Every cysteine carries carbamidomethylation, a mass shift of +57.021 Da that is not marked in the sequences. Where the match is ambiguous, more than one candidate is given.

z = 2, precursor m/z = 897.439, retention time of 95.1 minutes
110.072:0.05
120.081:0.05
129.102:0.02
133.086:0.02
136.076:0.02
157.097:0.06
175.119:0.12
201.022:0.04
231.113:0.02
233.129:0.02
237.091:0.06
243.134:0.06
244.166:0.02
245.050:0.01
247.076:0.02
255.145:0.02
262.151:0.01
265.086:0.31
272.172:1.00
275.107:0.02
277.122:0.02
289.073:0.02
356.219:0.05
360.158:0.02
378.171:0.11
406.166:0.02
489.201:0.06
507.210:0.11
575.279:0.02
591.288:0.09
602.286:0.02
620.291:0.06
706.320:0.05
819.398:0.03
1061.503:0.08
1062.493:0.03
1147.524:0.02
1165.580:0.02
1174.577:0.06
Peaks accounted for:
ion	m/z
y1	175.119
y2	272.172
y5	591.288
y6	706.320
y7	819.398
y9	1061.503
y10	1174.577
b2	265.086
b3	378.171
b4	507.210
b5	620.291
y2-NH3	255.145
b2-H2O	247.076
b3-H2O	360.158
b4-H2O	489.201
b5-H2O	602.286
a2	237.091
int LE	243.134
int M[+31.9898]L	277.122
int LEL	356.219
int M[+31.9898]LE	406.166
F immonium	120.081
Matches: {"TM[+31.9898]LELINQLDGFDPR": 0.90}
Mods: dioxidation on M2
Calculated monoisotopic mass: 1792.8665 Da
Intensity explained: 86%
Bond coverage: 10 of 14
Protein match: 26S proteasome regulatory subunit 7 (PSMC2, P35998)
Residues: 298-312
Observed mass: 1792.863 Da
Residues the ladder does not order: T1-M2, N7-Q8, G11-D13

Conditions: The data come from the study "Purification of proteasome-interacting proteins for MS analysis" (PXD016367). The material is from Homo sapiens. The study screens for proteins that interact with the proteasome in human HCT116 cells. Cells with an endogenous PSMD6-EGFP-3xFLAG knock-in and untagged wild-type cells were formaldehyde cross-linked, and proteasome complexes were affinity-purified with anti-FLAG beads for LC-MS/MS, with wild type as the background control. Conditions of this sample: strain: HCT116; material: cells; genotype: PSMD6-EGFP-3xFLAG knock-in (homozygous); treatment: formaldehyde cross-linking 0.2%; extract: anti-FLAG pull-down, FLAG peptide elution. Digestion protease: trypsin. Fragmentation: HCD; instrument: Q Exactive.